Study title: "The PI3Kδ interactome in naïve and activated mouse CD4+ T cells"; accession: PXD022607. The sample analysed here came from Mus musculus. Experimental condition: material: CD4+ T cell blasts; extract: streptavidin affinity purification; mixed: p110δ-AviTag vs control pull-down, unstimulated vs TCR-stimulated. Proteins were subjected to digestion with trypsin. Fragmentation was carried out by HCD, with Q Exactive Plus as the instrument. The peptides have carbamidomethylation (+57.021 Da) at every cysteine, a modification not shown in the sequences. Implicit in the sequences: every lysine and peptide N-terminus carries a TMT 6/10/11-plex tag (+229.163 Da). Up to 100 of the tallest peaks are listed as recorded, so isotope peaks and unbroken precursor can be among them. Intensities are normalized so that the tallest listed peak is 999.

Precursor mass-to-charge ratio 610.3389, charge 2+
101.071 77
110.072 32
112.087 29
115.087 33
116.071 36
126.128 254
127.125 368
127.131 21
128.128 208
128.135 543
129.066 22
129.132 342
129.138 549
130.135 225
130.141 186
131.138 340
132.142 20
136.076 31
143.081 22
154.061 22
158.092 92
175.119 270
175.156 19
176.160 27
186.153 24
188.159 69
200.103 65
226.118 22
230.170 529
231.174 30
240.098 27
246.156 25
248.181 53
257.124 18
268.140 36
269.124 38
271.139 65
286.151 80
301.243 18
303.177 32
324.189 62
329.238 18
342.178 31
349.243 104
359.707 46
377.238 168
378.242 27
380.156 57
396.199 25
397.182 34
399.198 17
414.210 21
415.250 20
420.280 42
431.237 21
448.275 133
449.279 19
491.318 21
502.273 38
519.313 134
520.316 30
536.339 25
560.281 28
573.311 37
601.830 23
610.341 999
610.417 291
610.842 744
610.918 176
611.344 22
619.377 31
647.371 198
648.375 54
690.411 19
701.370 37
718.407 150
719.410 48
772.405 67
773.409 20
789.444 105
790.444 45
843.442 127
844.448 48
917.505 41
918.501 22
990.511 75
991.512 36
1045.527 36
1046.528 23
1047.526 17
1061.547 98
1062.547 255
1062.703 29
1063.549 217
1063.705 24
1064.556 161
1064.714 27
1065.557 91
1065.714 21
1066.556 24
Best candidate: FAAQAAQQR
Match confidence: 99%
Modified residues: only the fixed ones | Formula: C50[13C]4H87N16[15N]O15 | Theoretical neutral mass: 1218.6672 Da | Mass error: -3.2 ppm | Intensity explained: 77% | Bonds covered: 8 of 8 | Precursor neutral mass: 1218.663 Da | Residues the ladder does not order: none
Peak annotations:
101.071 Imm-Q
112.087 Imm-R-NH3
115.087 int(AA-CO)
126.128 reporter ion
127.125 reporter ion
127.131 reporter ion
128.128 reporter ion
128.135 reporter ion
129.132 reporter ion
129.138 reporter ion
130.135 reporter ion
130.141 reporter ion
131.138 reporter ion
132.142 reporter ion isotope
143.081 int(AA)
158.092 y1-NH3
175.119 y1
200.103 int(AQ)
230.170 tag ion
231.174 tag ion isotope
257.124 int(QQ)
271.139 int(AAQ)
286.151 y2-NH3
303.177 y2
342.178 int(AAQA)
349.243 a1
377.238 b1
378.242 b1 isotope
399.198 int(QAAQ)
414.210 y3-NH3
420.280 a2
431.237 y3
448.275 b2
449.279 b2 isotope
491.318 a3
502.273 y4
519.313 b3
520.316 b3 isotope
573.311 y5
601.830 parent-NH3++
610.341 parent++
610.842 parent++ isotope
611.344 parent++ 2nd isotope
619.377 a4
647.371 b4
648.375 b4 isotope
690.411 a5
701.370 y6
718.407 b5
719.410 b5 isotope
772.405 y7
773.409 y7 isotope
789.444 b6
790.444 b6 isotope
843.442 y8
844.448 y8 isotope
917.505 b7
918.501 b7 isotope